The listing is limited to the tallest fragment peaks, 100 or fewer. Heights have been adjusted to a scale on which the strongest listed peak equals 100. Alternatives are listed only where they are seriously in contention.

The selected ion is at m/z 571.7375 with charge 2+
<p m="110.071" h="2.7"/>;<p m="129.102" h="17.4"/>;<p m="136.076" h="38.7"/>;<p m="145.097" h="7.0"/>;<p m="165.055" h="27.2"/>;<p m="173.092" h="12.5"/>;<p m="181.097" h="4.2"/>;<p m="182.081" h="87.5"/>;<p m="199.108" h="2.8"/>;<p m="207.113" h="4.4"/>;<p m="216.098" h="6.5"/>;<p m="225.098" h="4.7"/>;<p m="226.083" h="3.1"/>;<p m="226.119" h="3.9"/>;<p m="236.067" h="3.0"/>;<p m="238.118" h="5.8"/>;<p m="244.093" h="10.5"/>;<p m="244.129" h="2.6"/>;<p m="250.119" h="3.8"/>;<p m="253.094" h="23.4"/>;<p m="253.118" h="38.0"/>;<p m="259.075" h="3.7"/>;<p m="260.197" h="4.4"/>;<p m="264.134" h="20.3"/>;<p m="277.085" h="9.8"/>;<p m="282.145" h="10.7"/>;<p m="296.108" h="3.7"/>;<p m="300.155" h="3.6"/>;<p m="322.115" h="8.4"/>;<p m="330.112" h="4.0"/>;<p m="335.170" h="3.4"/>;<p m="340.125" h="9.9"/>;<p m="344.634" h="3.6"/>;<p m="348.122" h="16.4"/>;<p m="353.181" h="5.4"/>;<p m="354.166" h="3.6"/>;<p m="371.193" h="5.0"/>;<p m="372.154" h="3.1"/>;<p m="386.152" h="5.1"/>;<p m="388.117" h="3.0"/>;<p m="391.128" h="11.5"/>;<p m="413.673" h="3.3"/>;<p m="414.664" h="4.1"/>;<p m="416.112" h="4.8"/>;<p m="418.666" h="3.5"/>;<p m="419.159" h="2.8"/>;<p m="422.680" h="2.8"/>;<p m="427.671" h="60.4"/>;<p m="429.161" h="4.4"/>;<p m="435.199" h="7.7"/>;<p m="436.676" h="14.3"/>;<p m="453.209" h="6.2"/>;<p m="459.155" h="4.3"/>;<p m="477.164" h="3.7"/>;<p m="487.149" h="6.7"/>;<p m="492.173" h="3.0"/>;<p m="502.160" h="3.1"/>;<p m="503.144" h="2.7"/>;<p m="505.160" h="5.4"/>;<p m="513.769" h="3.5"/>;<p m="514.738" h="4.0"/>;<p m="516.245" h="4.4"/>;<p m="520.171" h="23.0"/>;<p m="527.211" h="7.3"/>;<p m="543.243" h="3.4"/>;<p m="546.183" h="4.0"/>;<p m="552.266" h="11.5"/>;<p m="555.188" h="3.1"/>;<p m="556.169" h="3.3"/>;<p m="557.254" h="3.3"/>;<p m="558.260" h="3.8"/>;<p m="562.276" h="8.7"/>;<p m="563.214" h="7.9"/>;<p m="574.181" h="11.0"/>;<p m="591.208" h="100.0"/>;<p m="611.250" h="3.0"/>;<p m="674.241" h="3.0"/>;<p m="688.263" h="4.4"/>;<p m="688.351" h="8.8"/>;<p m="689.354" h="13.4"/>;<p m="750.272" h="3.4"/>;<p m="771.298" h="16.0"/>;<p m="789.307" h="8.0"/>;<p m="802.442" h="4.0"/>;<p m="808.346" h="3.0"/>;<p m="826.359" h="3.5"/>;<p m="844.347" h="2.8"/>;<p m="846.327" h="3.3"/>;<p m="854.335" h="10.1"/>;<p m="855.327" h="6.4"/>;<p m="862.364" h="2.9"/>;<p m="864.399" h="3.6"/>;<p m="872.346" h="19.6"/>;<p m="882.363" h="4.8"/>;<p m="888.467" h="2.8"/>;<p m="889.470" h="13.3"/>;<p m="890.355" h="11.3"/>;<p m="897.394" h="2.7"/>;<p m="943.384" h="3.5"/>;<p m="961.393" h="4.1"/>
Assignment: NEM[+15.9949]EAPTTAY (almost certain, 99%)
Formula: C47H71N11O20S | Calculated mass: 1141.4598 Da | Bond coverage: 8 of 9 | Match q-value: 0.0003 | From protein: Hematopoietic lineage cell-specific protein (HCLS1, P14317) | Taxon: Homo sapiens | Neutral mass: 1141.460 Da | Stretches of unproven order: N1-E2
Fragment ions:
136.076: immonium Y
145.097: internal TA-CO
173.092: internal TA
181.097: internal PT-H2O
182.081: y1
199.108: internal PT
216.098: a2
226.083: b2-H2O
244.093: b2
253.118: y2
259.075: internal EM[+15.9949]-H2O
277.085: internal EM[+15.9949]
282.145: internal PTT-H2O
300.155: internal PTT
330.112: internal M[+15.9949]EA-H2O
348.122: internal M[+15.9949]EA
354.166: y3
371.193: internal APTT
391.128: b3
477.164: internal EM[+15.9949]EA
492.173: a4
502.160: b4-H2O
503.144: b4-NH3
520.171: b4
527.211: b5-CH4SO
552.266: y5
563.214: a5
574.181: b5-NH3
591.208: b5
688.263: b6
771.298: b7-H2O
789.307: b7
826.359: b8-CH4SO
862.364: a8
872.346: b8-H2O
890.355: b8
897.394: b9-CH4SO
943.384: b9-H2O
961.393: b9

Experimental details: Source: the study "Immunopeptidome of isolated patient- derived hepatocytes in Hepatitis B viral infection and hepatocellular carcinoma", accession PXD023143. Organism: Homo sapiens. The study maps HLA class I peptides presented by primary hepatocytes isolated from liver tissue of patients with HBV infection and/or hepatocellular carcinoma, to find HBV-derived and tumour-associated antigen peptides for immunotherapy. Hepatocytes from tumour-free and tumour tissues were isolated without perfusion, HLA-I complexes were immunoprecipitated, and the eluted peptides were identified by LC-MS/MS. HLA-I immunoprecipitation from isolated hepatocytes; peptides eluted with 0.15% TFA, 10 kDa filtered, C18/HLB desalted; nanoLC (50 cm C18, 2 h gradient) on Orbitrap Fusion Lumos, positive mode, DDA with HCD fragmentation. Sample details: extract: HLA-I bound peptides (immunoprecipitation). There was no protease digestion in this experiment. The instrument in this experiment was Orbitrap Fusion Lumos; ions were fragmented by HCD.